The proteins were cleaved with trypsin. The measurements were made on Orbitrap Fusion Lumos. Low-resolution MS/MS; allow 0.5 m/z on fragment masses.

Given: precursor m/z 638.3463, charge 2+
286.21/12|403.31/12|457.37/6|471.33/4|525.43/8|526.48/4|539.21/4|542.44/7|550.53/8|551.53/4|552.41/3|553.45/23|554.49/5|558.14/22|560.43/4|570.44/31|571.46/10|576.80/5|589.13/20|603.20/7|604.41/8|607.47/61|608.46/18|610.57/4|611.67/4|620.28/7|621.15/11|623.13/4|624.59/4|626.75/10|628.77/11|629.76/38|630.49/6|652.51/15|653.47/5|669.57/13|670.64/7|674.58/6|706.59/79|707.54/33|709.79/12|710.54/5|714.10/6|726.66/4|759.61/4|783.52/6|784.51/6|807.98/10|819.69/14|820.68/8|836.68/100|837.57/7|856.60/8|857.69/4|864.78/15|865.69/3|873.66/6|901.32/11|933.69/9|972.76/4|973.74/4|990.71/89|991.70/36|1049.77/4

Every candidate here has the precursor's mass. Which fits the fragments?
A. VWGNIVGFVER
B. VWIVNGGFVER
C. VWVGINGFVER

Result: A, VWGNIVGFVER. b and y ions matched: 15 for A, 10 for B and 10 for C.

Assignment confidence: 99%
Assignments:
990.71 y9+
706.59 y6+
607.47 y5+
629.76 p-H2O++
991.70 y9+ iso1
707.54 y6+ iso1
570.44 b5+
553.45 b5-NH3+
589.13 y10++
608.46 y5+ iso1
652.51 b6-NH3+
819.69 y7+
669.57 b6+
403.31 y3+
286.21 b2+
571.46 b5+ iso1
933.69 y8+
856.60 b8-NH3+
550.53 y4+
820.68 y7+ iso1
670.64 b6+ iso1
457.37 b4+
873.66 b8+
554.49 b5-NH3+ iso1
653.47 b6-NH3+ iso1
857.69 b8-NH3+ iso1
551.53 y4+ iso1
726.66 b7+